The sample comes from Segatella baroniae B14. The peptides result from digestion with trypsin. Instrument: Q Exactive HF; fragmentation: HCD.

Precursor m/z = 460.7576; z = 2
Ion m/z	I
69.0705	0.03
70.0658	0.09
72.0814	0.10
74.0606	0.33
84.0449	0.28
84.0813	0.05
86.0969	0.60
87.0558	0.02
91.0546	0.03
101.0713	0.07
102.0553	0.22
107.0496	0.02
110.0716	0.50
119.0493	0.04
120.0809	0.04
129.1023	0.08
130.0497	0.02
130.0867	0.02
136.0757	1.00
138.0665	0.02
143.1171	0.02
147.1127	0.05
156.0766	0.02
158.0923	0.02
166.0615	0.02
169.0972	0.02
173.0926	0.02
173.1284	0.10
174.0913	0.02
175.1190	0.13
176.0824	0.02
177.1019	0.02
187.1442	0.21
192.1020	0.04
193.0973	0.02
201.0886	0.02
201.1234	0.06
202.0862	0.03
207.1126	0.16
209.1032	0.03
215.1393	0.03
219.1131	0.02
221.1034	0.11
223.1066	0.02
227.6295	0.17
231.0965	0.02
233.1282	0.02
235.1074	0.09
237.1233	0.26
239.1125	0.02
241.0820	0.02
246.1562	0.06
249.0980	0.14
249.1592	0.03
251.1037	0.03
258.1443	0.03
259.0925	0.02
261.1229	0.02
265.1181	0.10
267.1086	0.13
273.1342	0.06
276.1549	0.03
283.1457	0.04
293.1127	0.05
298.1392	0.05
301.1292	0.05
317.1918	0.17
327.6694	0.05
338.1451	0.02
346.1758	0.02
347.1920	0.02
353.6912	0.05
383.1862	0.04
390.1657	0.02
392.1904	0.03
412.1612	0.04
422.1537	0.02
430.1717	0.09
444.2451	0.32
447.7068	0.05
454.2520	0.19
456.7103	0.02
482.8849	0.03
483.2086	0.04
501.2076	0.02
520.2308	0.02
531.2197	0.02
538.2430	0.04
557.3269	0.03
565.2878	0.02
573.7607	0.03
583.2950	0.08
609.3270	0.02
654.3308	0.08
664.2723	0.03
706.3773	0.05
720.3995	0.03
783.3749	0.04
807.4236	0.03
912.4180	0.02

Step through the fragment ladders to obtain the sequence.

For the precursor at m/z 460.7576 in charge state 2+, the neutral mass is 919.501 Da.

Reading the y ions from the C-terminus, with water plus a proton (19.018) as the start:
y1 147.1127: +128.0949 = K
y2 276.1549: +129.0422 = E
y3 347.1920: +71.0371 = A
y4 444.2451: +97.0531 = P
y5 557.3269: +113.0818 = L/I
y7 807.4236: +250.0967 = a gap that fits S + Y (order open)
Mass difference, last y ion to MH+: 113.08 = L/I

From these steps alone: L(250.0967 Da)LPAEK. Mass does not tell L from I, so L stands for either.

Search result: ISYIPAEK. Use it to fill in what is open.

SY accounts for the 250.0967 gap (calc. 250.095).
Calculated mass 919.501 Da; observed 919.501 Da.

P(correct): 0.99
Interpreted peaks:
136.08 immonium Y
86.10 immonium L/I
444.25 y4
84.04 immonium E-H2O
102.06 immonium E
173.13 a2
70.07 immonium P
129.10 y1-H2O
201.12 b2
298.14 int. PAE
147.11 y1
84.08 immonium K-NH3
276.15 y2
807.42 y7
258.14 y2-H2O
557.33 y5
130.09 y1-NH3
347.19 y3
346.18 b3-H2O
Probable second peptide in the scan: TYEHYAYEEAEHAAR/4 at m/z 460.70, with y1 175.12, y2 246.16, b2 265.12, y3 317.19, y4 454.25, b4 531.22, y5 583.30, y6 654.33, y7 783.37, y8 912.42